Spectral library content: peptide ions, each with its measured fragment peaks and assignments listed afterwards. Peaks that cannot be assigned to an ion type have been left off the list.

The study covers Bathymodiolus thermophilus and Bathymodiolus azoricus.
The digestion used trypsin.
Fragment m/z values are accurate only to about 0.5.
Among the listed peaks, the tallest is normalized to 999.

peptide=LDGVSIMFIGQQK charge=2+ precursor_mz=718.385
357.23 99 a4
385.16 262 b4
403.23 250 y3
454.12 96 b5-H2O
460.30 999 y4
472.23 115 b5
567.27 119 b6-H2O
573.47 365 y5
574.41 110 y5 M+1
585.35 225 b6
604.46 110 y11(2+)
698.26 257 b7-H2O
709.23 542 precursor-H2O(2+)
845.41 136 b8-H2O
851.35 845 y7
863.34 195 b8
958.34 502 b9-H2O
964.47 280 y8
976.36 339 b9
1033.40 339 b10
1051.48 918 y9
1161.45 154 b11
1207.60 122 y11
1289.62 183 b12
Posterior probability: 99%

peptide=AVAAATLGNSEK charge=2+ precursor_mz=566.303
242.16 24 b3
285.19 26 a4
313.13 36 b4
356.32 23 a5
363.35 53 y3
384.24 54 b5
467.30 27 b6-H2O
477.38 76 y4
485.39 46 b6
534.40 467 y5
557.27 999 precursor-H2O(2+)
580.42 127 b7-H2O
598.39 119 b7
637.45 26 b8-H2O
647.38 70 y6
655.34 65 b8
731.37 23 y7-NH3
748.39 161 y7
819.33 164 y8
890.49 45 y9
961.42 111 y10
985.44 21 b11
Posterior probability: 99%

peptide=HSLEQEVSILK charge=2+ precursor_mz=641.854
225.21 35 b2
467.14 26 b4
559.53 30 y5
633.14 999 precursor-H2O(2+)
724.43 27 b6
816.58 27 y7
823.25 25 b7
945.46 49 y8
946.60 14 y8 M+1
1005.51 29 b9-H2O
1023.47 40 b9
1058.57 81 y9
1059.58 17 y9 M+1
1136.66 29 b10
1137.63 13 b10 M+1
1145.59 89 y10
1146.55 24 y10 M+1
Posterior probability: 99%

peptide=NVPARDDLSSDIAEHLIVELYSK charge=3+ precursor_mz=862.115
510.40 179 y4 or a5
615.98 101 y10(2+)
639.34 184 y5
708.10 453 y12(2+)
738.49 220 y6
768.33 209 b7
791.30 313 y21(3+)
811.13 641 b15(2+)
851.55 412 y7
909.38 244 y16(2+)
923.99 353 b17(2+)
964.61 384 y8
965.65 135 y8 M+1
966.40 92 y17(2+)
968.49 195 b9
973.83 413 b18(2+)
1024.38 111 y18(2+)
1038.29 999 b19(2+)
1055.53 121 b10
1094.86 614 b20(2+)
1101.60 239 y9
1102.51 100 y9 M+1
1170.60 496 b11
1171.59 249 b11 M+1
1176.50 372 b21(2+)
1186.46 492 y21(2+)
1230.74 120 y10
1283.61 102 b12
1301.61 176 y11
1302.64 113 y11 M+1
1354.59 117 b13
1483.68 257 b14
1484.69 145 b14 M+1
Posterior probability: 99%

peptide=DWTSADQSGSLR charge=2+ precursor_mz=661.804
288.20 21 y2
302.11 74 b2
403.32 55 b3
432.34 82 y4
472.19 37 b4-H2O
502.27 114 y5-NH3 or y10-H2O(2+)
519.38 128 y5
561.31 75 b5
647.44 71 y6
652.69 999 precursor-H2O(2+)
676.35 24 b6
762.43 245 y7
833.44 107 y8
891.35 52 b8
920.52 235 y9
930.45 26 b9-H2O
1003.53 22 y10-H2O
1021.44 322 y10
1148.56 37 b11
Posterior probability: 99%

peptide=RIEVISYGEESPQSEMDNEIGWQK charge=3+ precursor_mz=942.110
461.29 103 y3
498.38 49 b4
518.33 391 y4
519.44 51 y4 M+1
611.42 124 b5
631.42 177 y5
698.46 51 b6
744.97 96 b13(2+)
781.64 510 y13(2+)
825.18 372 y14(2+)
852.90 212 b15(2+)
861.52 173 b7
874.37 87 y7
875.28 45 y7 M+1
918.62 367 b16(2+) or b8
976.08 192 b17(2+)
982.30 105 y17(2+)
989.45 187 y8
990.41 59 y8 M+1
1032.98 101 b18(2+)
1047.47 66 b9
1088.97 160 b19-NH3(2+) or b19-H2O(2+)
1097.42 228 b19(2+)
1107.39 87 y19(2+)
1120.55 185 y9
1121.56 54 y9 M+1
1145.32 320 b20-H2O(2+)
1154.28 999 b20(2+)
1173.80 98 b21-H2O(2+)
1176.55 204 b10
1177.64 92 b10 M+1
1182.61 240 b21(2+)
1263.65 355 b11
1264.69 108 b11 M+1
1275.82 804 b22(2+)
1331.08 85 b23-NH3(2+) or b23-H2O(2+)
1336.53 93 y11
1339.86 418 b23(2+)
1561.63 75 y13
Posterior probability: 99%